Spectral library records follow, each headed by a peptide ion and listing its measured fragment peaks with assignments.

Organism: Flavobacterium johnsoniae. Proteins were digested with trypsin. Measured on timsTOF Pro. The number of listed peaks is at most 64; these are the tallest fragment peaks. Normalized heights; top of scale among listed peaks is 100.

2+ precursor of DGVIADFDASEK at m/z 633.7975
244.127 7 a3
270.171 2
272.123 21 b3
276.154 1 y2
292.663 1
300.155 1 int(IAD)
343.163 3
357.215 1 a4
363.189 8 y3
373.141 1
385.207 10 b4
428.249 4 a5
431.153 1
434.223 5 y4
438.237 1 b5-H2O
441.700 2 y8^2
449.166 2 int(ADFD)
456.246 3 b5
491.224 1
520.236 1
521.198 2
549.250 5 y5
571.262 2 b6
581.776 1
595.317 1
607.234 2
612.247 1
617.273 1
619.293 1
666.317 1
696.319 22 y6
699.348 1
715.381 2
754.388 2
811.346 38 y7
879.414 1
882.386 100 y8
919.484 1
977.456 2 y9-H2O
995.467 72 y9
1037.528 1
1078.510 2
1095.517 4
1250.560 2
1430.644 2
1699.793 2
2049.831 2
Match probability: 99%

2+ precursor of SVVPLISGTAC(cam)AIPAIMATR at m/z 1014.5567
268.166 1 b3-H2O
272.205 1
324.230 3 int(PLI)
347.200 2 y3
411.258 2
413.191 1
447.239 1
478.250 6 y4
482.326 2
492.319 1
496.319 9 b5
554.131 1
583.345 1
602.348 1
609.393 12 b6
615.240 1
636.372 1
640.357 2
651.329 2
663.307 1
668.443 1 a7
679.426 1
696.438 8 b7
715.419 1
740.212 1
759.422 25 y7
768.413 1
797.245 1
800.418 2
827.460 2
855.518 1
863.465 2 y17-NH3^2
863.938 4
871.431 1
872.472 13
883.504 1
907.533 2 b10-H2O
916.297 1
925.506 3
929.917 2
943.550 4 y9
957.463 2
972.336 2
985.521 1
998.423 2
1017.044 3
1098.637 1
1103.577 5 y10
1156.616 3 b12
1158.612 2
1174.603 7 y11
1177.622 1
1253.741 2
1269.694 5 b13
1271.688 2
1277.640 2
1419.742 4 b15-H2O
1421.744 2
1532.753 3
1535.802 2
1742.934 91 y17
1842.012 12 y18
2010.103 12
2028.060 100
Match probability: 99%

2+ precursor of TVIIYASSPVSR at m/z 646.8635
203.126 2
215.104 5
262.151 2 y2
314.203 26
326.238 2
345.215 2
365.125 1
381.210 2
399.232 2
415.220 3
427.216 2
427.292 5 b4
432.251 1
443.214 8
458.275 6 y4
477.278 2
482.272 4
522.256 2
527.302 2
530.298 4
532.267 2
537.319 2
545.304 4 y5
548.303 4
563.329 2
572.332 4
584.348 2
590.362 3 b5
591.789 2
596.314 2
600.294 2
611.314 4
616.254 2
632.337 42 y6
636.282 3
637.855 2 prec-H2O^2
653.365 2
662.304 2
685.373 3
691.352 3
696.408 1
703.377 59 y7
717.385 3
722.335 2
740.342 29
747.319 4
814.384 2
853.431 28
856.394 2
866.439 100 y8
893.416 2
937.381 2
955.548 6
964.451 6
979.522 37 y9
980.396 3
982.473 19
1045.525 2
1051.494 2
1057.562 2
1081.548 13
1088.594 2
1092.609 18 y10
1293.129 2
Match probability: 99%

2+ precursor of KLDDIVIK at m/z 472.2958
224.186 2
260.195 7 y2
325.118 2
328.186 3 int(DIV)
339.203 5 b3-H2O
344.144 22 int(LDD)
357.213 6 b3
359.265 9 y3
382.699 2
383.229 2
411.168 2
415.217 1
426.236 8
427.233 2
429.235 9
438.270 2
441.269 4 int(DIVI)
443.212 25 int(DDIV)
454.228 6 b4-H2O
455.216 13 b4-NH3
457.230 16 int(LDDI)
464.284 2
483.358 2
489.264 2
490.341 2
503.296 7
510.295 2
525.306 3
528.302 3
539.297 3
540.302 10
553.304 3
556.296 17
557.320 30
566.281 2
567.318 3 b5-H2O
568.295 22 b5-NH3
571.303 10
572.317 2
585.324 33 b5
587.375 16 y5
597.270 2
617.382 2
639.375 7
651.262 3
651.482 2
656.400 23 a6
666.381 4 b6-H2O
667.366 16 b6-NH3
669.382 4
670.386 7
684.392 58 b6
698.408 5
702.402 56 y6
705.417 2
769.484 11 a7
780.450 4 b7-NH3
795.474 4
797.479 18 b7
815.487 73 y7
825.470 6
926.552 44
943.582 100 prec
945.590 10
Match probability: 99%

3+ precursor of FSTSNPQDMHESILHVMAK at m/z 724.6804
235.108 3 b2
277.134 4
285.122 3
336.159 5 b3
390.163 4 int(STSN)
423.180 7 b4
492.209 5
502.205 13
519.226 5 b5-H2O
527.098 4
537.228 7 b5
554.638 4
556.130 3
585.316 7 y5
609.602 3
612.181 4
612.271 4
635.302 7
659.125 4
698.414 5 y6
700.995 4
705.844 5 y12^2
727.407 5
745.338 4
794.007 4
818.909 7
828.405 5
836.387 3
837.908 3
875.394 4
875.976 4
899.511 4
939.478 5
939.927 4
969.463 24 y17^2
982.475 4
1012.985 6 y18^2
1014.078 4
1164.622 6 y10
1188.548 6
1334.122 3
1480.262 8
1570.708 6 b14-NH3
1635.771 100 y14
1708.778 6
1752.841 10
1785.958 6
1836.879 50 y16
1919.899 11 y17-H2O
1924.826 11
1930.898 6
1936.934 9
1938.921 28
1989.781 8
2007.974 12
2017.953 7
2025.946 51 b18
2136.009 19
2139.938 11
2153.021 9
2155.982 12
2172.026 25 prec
2174.180 10
2716.289 10
Match probability: 99%

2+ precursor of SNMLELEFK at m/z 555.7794
185.274 5
202.086 4 b2
240.097 6
249.161 3
288.103 7
294.184 6 y2
316.094 11 b3-NH3
333.126 10 b3
354.164 4 int(ELE-H2O)
356.215 3
368.190 3
372.178 5 int(ELE)
374.178 8 int(MLE)
401.187 9
405.205 19
423.225 10 y3
429.181 8 b4-NH3
435.186 3
463.236 4
471.248 4
485.260 5 int(LELE)
501.270 4
503.225 5
513.207 7
523.264 7
536.308 17 y4
537.228 8
538.222 3
538.766 5
547.305 6
547.756 3
548.281 8
558.220 7 b5-NH3
583.280 3
587.301 3
601.322 5
604.339 8
606.271 3
636.301 3
647.340 10 y5-H2O
649.356 3
665.349 68 y5
707.327 4
714.393 5
744.410 4
772.343 4
778.430 100 y6
800.344 4 b7-NH3
806.301 3
812.444 11
822.383 7
833.272 5
835.376 3
866.371 6
882.502 3
883.415 3
893.444 6
909.477 67 y7
911.297 4
912.467 5
946.451 5 b8-H2O
989.455 5
1023.527 8 y8
1075.546 4
Match probability: 99%